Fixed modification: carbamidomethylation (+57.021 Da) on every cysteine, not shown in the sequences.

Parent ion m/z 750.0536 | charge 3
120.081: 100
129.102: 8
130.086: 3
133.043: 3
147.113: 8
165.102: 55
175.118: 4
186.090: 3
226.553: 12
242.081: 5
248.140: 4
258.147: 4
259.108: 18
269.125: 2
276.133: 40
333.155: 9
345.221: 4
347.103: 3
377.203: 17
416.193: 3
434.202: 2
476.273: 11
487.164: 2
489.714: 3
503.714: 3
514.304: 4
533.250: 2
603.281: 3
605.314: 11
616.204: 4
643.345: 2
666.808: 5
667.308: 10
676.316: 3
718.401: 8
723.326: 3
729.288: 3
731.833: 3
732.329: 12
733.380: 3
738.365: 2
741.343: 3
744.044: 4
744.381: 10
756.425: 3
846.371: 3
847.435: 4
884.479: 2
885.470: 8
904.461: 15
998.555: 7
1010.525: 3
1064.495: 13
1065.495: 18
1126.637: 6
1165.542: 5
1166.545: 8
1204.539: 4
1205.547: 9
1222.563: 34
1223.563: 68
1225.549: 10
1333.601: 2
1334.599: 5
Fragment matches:
175.118	y1 +R
514.304	y4 +PLE
643.345	y5 +E
756.425	y6 +I
885.470	y7 +E
998.555	y8 +I
1126.637	y9 +K
884.479	y15^2+
847.435	y14-NH3^2+
269.125	b3-H2O
503.714	b10-NH3^2+
738.365	b14-NH3^2+
744.044	p-H2O^3+
744.381	p-NH3^3+
First choice: QTGGHGQYGHVKIEIEPLER
P(correct): 0.90
PTMs: none; Molecular formula: C98H154N30O31; Theoretical neutral mass: 2247.1396 Da; Intensity explained: 9%; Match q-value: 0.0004; Protein match: Elongation factor G (Ferpe_0029, H9U9J8); Location: 483-502; Precursor neutral mass: 2247.139 Da; Residues whose order the peaks leave open: Q1-H5, G6-V11, P17-E19
Likely also present: FQGTCGEIEVTEK [z=2] - y1 147.113, b2 276.133, b3 333.155, y3 377.203, b4 434.202, y4 476.273, y5 605.314, y6 718.401, y8 904.461, y9 1064.495, y10 1165.542, y11 1222.563

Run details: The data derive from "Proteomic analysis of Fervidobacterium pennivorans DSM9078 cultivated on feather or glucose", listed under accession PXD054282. Taxon: Fervidobacterium pennivorans DSM 9078. Sample details: strain: DSM 9078; genome: CP003260. The peptides come from proteins digested with trypsin. The mass spectrometer used for acquisition was Orbitrap Exploris 480.